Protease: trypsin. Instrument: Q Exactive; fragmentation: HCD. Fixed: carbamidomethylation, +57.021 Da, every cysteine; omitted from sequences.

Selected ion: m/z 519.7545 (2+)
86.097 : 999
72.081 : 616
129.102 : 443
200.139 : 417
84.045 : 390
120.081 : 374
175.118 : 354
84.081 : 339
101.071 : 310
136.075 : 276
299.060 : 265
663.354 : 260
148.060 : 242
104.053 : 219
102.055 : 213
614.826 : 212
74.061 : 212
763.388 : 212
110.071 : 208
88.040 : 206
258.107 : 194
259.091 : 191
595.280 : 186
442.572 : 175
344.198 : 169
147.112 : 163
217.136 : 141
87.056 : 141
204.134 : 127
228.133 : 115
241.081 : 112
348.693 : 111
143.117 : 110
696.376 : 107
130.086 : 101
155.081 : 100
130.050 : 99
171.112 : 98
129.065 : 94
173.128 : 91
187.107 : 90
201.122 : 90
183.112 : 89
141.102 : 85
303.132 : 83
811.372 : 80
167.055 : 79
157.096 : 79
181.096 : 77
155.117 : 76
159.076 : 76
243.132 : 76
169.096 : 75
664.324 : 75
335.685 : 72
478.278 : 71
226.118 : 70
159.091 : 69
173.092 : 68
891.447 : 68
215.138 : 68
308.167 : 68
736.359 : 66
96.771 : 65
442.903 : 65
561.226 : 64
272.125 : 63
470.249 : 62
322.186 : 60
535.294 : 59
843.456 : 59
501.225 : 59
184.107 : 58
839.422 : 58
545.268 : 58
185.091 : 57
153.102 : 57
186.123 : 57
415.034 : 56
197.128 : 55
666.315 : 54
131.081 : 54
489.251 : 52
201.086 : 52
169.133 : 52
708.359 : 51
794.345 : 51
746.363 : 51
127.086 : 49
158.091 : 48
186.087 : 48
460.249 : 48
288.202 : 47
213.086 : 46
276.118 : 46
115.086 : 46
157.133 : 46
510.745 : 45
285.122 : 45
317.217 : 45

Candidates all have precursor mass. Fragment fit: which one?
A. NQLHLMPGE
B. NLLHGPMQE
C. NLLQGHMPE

Which one? B, NLLHGPMQE.

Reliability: good, 95%
Ion assignments: 84.045 immonium E-H2O; 86.097 immonium L/I; 87.056 a1+; 101.071 immonium Q; 102.055 immonium E; 104.053 immonium M; 110.071 immonium H; 130.050 y1-H2O+; 148.060 y1+; 200.139 a2+; 228.133 b2+; 258.107 y2-H2O+; 259.091 y2-NH3+; 276.118 y2+; 308.167 b6-NH3++; 478.278 b4+; 510.745 p-H2O++; 535.294 b5+; 561.226 y5+; 746.363 b7-NH3+; 763.388 b7+; 794.345 y7-NH3+; 811.372 y7+; 891.447 b8+